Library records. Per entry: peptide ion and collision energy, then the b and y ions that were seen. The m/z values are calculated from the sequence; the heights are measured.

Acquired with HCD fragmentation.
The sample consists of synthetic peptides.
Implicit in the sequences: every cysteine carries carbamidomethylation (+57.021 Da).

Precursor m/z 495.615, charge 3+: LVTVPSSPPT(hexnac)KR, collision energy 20
213.160 (36) <b2>,
314.207 (8) <b3>,
413.276 (2) <b4>,
536.785 (60) <y8(2+)>,
586.320 (5) <y9(2+)>,
607.341 (7) <y3>,
636.843 (100) <y10(2+)>,
686.378 (7) <y11(2+)>,
1072.563 (2) <y8>

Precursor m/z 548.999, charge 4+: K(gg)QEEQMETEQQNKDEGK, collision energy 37
147.113 (19) <y1>,
204.134 (86) <y2>,
333.177 (48) <y3>,
345.674 (3) <y6(2+)>,
371.204 (57) <b2>,
379.177 (7) <b5(2+)>,
409.704 (3) <y7(2+)>,
448.204 (58) <y4>,
473.733 (13) <y8(2+)>,
500.246 (69) <b3>,
538.254 (30) <y9(2+)>,
576.299 (27) <y5>,
588.778 (100) <y10(2+)>,
608.263 (4) <y15(3+)>,
629.289 (63) <b4>,
653.299 (51) <y11(2+)>,
690.342 (50) <y6>,
718.820 (33) <y12(2+)>,
757.348 (73) <b5>,
818.400 (33) <y7>,
888.388 (12) <b6>,
946.459 (35) <y8>,
1075.501 (17) <y9>,
1176.549 (16) <y10>,
1305.592 (3) <y11>

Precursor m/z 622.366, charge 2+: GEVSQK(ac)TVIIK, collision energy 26
147.113 (25) <y1>,
187.071 (51) <b2>,
260.197 (23) <y2>,
286.140 (23) <b3>,
373.172 (9) <b4>,
373.281 (21) <y3>,
436.284 (12) <y7(2+)>,
472.349 (11) <y4>,
479.800 (47) <y8(2+)>,
501.230 (3) <b5>,
529.334 (41) <y9(2+)>,
573.397 (25) <y5>,
671.336 (4) <b6>,
743.503 (39) <y6>,
772.384 (2) <b7>,
871.561 (26) <y7>,
958.593 (100) <y8>,
984.536 (6) <b9>,
1057.662 (17) <y9>,
1097.620 (3) <b10>

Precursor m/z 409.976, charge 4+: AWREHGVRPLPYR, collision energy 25
175.119 (5) <y1>,
218.121 (2) <y3(2+)>,
258.124 (2) <b2>,
331.511 (2) <b8(3+)>,
338.182 (3) <y2>,
340.667 (13) <b5(2+)>,
365.545 (8) <y9(3+)>,
369.178 (3) <b6(2+)>,
401.556 (6) <b10(3+)>,
414.225 (2) <b3>,
433.907 (2) <b11(3+)>,
435.235 (14) <y3>,
450.774 (6) <y7(2+)>,
460.593 (41) <y11(3+)>,
479.285 (67) <y8(2+)>,
496.762 (3) <b8(2+)>,
522.620 (100) <y12(3+)>,
543.267 (3) <b4>,
547.815 (7) <y9(2+)>,
548.319 (3) <y4>,
601.831 (7) <b10(2+)>,
612.336 (2) <y10(2+)>,
645.372 (5) <y5>

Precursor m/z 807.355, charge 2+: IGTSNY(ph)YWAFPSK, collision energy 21
147.113 (2) <y1>,
171.113 (1) <b2>,
234.145 (2) <y2>,
272.160 (10) <b3>,
331.198 (100) <y3>,
359.193 (2) <b4>,
473.235 (2) <b5>,
478.266 (32) <y4>,
549.303 (16) <y5>,
628.263 (1) <y9(2+)>,
671.779 (11) <y10(2+)>,
716.265 (6) <b6>,
722.303 (33) <y11(2+)>,
735.382 (13) <y6>,
750.813 (18) <y12(2+)>,
879.328 (4) <b7>,
898.446 (16) <y7>,
1065.408 (7) <b8>,
1136.445 (15) <b9>,
1141.475 (14) <y8>,
1255.518 (16) <y9>,
1283.513 (36) <b10>,
1342.550 (12) <y10>,
1500.620 (3) <y12>

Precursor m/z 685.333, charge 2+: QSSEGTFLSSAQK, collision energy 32
147.113 (25) <y1>,
216.098 (36) <b2>,
275.171 (23) <y2>,
303.130 (6) <b3>,
346.208 (25) <y3>,
432.173 (2) <b4>,
433.241 (42) <y4>,
520.273 (100) <y5>,
633.357 (63) <y6>,
780.425 (62) <y7>,
881.473 (27) <y8>,
938.494 (67) <y9>,
1067.537 (18) <y10>,
1154.569 (40) <y11>,
1223.554 (4) <b12>,
1241.601 (15) <y12>

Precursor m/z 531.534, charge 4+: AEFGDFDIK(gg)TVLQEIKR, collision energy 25
201.087 (24) <b2>,
348.155 (2) <b3>,
393.745 (3) <y6(2+)>,
410.251 (3) <y9(3+)>,
443.279 (2) <y7(2+)>,
447.945 (5) <y10(3+)>,
486.288 (1) <y11(3+)>,
493.803 (9) <y8(2+)>,
535.310 (6) <y12(3+)>,
545.341 (2) <y4>,
573.653 (4) <y13(3+)>,
592.660 (18) <y14(3+)>,
614.872 (8) <y9(2+)>,
641.683 (100) <y15(3+)>,
671.414 (3) <y10(2+)>,
673.399 (4) <y5>,
684.697 (1) <y16(3+)>,
728.928 (8) <y11(2+)>,
782.299 (2) <b7>,
786.483 (3) <y6>,
802.462 (5) <y12(2+)>,
859.975 (7) <y13(2+)>,
888.486 (11) <y14(2+)>

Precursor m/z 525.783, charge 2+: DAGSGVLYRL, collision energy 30
132.102 (2) <y1>,
187.071 (67) <b2>,
244.093 (36) <b3>,
288.203 (10) <y2>,
331.125 (14) <b4>,
388.146 (9) <b5>,
451.266 (40) <y3>,
487.215 (7) <b6>,
564.350 (100) <y4>,
600.299 (3) <b7>,
663.419 (24) <y5>,
720.440 (88) <y6>,
807.472 (38) <y7>,
864.494 (95) <y8>

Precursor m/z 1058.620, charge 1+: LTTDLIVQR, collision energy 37
175.119 (64) <y1>,
215.139 (28) <b2>,
303.178 (16) <y2>,
402.246 (15) <y3>,
431.214 (97) <b4>,
515.330 (9) <y4>,
544.298 (40) <b5>,
628.414 (100) <y5>,
657.382 (7) <b6>,
743.441 (8) <y6>

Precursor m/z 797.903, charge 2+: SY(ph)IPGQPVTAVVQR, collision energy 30
175.119 (3) <y1>,
303.178 (2) <y2>,
331.069 (66) <b2>,
402.246 (5) <y3>,
435.264 (2) <y8(2+)>,
444.153 (29) <b3>,
501.314 (4) <y4>,
572.352 (3) <y5>,
576.330 (28) <y11(2+)>,
598.227 (1) <b5>,
632.872 (10) <y12(2+)>,
673.399 (8) <y6>,
726.286 (7) <b6>,
754.387 (10) <y13(2+)>,
772.468 (3) <y7>,
869.520 (100) <y8>,
997.579 (5) <y9>,
1054.600 (11) <y10>,
1151.653 (79) <y11>,
1264.737 (1) <y12>

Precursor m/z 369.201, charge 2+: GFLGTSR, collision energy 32
175.119 (39) <y1>,
205.097 (17) <b2>,
262.151 (6) <y2>,
363.199 (11) <y3>,
420.220 (100) <y4>,
533.304 (75) <y5>